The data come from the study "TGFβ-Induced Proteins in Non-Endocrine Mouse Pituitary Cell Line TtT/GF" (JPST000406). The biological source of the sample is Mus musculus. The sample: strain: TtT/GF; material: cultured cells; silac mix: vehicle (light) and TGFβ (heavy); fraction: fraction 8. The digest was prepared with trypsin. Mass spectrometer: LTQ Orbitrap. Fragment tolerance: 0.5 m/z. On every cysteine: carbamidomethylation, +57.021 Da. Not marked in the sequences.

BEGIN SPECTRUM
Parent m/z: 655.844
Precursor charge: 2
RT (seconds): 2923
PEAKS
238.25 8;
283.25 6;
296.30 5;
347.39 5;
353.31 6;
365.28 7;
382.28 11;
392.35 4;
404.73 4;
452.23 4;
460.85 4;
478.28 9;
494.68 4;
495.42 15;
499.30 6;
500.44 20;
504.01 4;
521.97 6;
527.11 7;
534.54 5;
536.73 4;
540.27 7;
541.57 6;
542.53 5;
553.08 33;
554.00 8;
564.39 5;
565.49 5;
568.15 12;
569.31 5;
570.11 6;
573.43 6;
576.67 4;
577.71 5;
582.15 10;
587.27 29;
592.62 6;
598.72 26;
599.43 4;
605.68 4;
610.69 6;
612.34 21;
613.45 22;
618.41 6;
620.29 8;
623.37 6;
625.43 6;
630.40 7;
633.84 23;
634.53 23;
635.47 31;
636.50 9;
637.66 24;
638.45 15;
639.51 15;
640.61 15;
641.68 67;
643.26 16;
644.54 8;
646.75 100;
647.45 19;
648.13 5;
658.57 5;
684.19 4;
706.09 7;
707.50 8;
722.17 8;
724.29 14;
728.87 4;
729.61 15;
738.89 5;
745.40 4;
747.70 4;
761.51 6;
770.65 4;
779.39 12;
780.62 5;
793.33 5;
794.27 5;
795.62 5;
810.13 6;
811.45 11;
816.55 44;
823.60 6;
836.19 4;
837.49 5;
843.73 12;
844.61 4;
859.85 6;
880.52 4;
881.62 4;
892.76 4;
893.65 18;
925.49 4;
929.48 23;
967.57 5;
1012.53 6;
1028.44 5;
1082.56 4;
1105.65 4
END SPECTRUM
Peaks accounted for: 238.25 y2, 353.31 y3, 500.44 y4, 587.27 y5, 658.57 y6, 729.61 y7, 816.55 y8, 929.48 y9, 283.25 b3, 382.28 b4, 495.42 b5, 811.45 b9, 478.28 b5-NH3, 564.39 b6-H2O, 565.49 b6-NH3, 635.47 b7-H2O, 707.50 b8-NH3, 646.75 parent-H2O 2+, 636.50 b7-H2O iso1
Suggested sequence: NPAVLSAASFDGR[Label:13C(6)]
Certainty: high, 99%
PTMs: a heavy SILAC label on R13
Elemental formula: C50[13C]6H89N17O19
Matched intensity: 33%
Bond coverage: 9 of 12
Protein match: Protein transport protein Sec31A (Sec31a, Q3UPL0)
Location: 315-327
Measured neutral mass: 1309.673 Da
Order not fixed by the main ion series: N1-A3, G12-R13